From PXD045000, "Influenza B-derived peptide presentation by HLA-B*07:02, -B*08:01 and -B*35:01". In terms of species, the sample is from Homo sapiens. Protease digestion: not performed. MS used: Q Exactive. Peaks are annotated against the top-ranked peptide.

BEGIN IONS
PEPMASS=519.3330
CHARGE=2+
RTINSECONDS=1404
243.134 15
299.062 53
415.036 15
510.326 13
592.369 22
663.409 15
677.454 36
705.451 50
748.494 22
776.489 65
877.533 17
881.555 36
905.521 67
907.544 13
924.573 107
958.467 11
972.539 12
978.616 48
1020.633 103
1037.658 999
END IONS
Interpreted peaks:
y8	881.555
b5-NH3	592.369
b6-NH3	705.451
precursor-H2O++	510.326
precursor	1037.658
Plausible peptides:
#1 RPARKLPSL: weak
Observed mass: 1036.651 Da